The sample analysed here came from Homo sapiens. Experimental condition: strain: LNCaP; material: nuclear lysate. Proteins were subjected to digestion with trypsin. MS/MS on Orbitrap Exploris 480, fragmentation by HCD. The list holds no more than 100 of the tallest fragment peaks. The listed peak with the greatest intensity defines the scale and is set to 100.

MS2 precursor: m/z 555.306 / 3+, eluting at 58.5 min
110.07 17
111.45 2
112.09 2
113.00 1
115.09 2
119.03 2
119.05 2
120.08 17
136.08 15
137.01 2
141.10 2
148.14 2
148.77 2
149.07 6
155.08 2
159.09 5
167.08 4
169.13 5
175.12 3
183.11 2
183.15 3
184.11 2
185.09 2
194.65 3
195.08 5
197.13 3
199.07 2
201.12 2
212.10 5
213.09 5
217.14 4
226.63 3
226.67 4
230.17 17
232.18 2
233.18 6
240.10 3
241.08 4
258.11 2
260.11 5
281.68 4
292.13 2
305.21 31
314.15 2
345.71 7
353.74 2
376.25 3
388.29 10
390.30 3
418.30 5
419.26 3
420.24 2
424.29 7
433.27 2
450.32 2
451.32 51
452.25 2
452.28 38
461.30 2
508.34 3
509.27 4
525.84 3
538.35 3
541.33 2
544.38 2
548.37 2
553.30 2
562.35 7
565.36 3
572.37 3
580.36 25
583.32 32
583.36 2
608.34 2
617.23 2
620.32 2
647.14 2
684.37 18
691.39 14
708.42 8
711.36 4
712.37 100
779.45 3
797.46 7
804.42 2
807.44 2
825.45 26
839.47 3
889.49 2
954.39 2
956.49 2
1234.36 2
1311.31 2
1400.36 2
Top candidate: (+304.21)-FMELMQEK(+304.21)
Certainty: near certain
Other possibilities: none found
Matched intensity: 63%; Observed mass: 1662.896 Da; Stretches of unproven order: none
Fragment assignments:
120.08 imm(F)
240.10 internal QE-H2O
258.11 internal QE
260.11 internal MQ
281.68 y2-H2O++
305.21 whole tag
345.71 y3-H2O++
424.29 a1
451.32 y1
452.28 b1
562.35 y2-H2O
580.36 y2
583.32 b2
684.37 a3
691.39 y3-NH3
708.42 y3
712.37 b3
797.46 a4
807.44 b4-H2O
825.45 b4
839.47 y4
956.49 b5